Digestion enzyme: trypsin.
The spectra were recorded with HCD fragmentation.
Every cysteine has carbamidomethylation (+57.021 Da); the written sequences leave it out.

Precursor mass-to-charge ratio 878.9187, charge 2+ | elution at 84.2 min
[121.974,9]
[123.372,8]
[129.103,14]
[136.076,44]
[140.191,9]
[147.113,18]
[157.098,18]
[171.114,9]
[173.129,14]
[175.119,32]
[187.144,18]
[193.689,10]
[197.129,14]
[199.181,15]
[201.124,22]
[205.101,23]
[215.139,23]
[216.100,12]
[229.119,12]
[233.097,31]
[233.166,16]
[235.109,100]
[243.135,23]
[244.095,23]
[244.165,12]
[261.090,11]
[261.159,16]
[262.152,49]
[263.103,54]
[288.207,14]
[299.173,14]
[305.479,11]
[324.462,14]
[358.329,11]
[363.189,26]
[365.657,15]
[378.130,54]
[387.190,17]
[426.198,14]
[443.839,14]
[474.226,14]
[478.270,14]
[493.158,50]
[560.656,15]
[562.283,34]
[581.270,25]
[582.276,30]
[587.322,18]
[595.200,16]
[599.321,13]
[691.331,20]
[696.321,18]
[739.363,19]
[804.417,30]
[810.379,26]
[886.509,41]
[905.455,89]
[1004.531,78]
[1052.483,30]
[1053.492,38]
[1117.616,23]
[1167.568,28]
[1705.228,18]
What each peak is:
| m/z | ion |
|---|---|
| 129.103 | y1-H2O |
| 147.113 | y1 |
| 235.109 | a2 |
| 263.103 | b2 |
| 363.189 | y3 |
| 378.130 | b3 |
| 474.226 | y4-NH3 |
| 493.158 | b4 |
| 562.283 | y5 |
| 691.331 | y6 |
| 739.363 | y13-NH3++ |
| 804.417 | y7 |
| 905.455 | y8 |
| 1004.531 | y9 |
| 1117.616 | y10 |
Match: DFDDFLVTLEAQSEK, 0.99
Elemental formula: C78H117N17O29
Cleavages seen: 11 of 14
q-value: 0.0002
Measured neutral mass: 1755.823 Da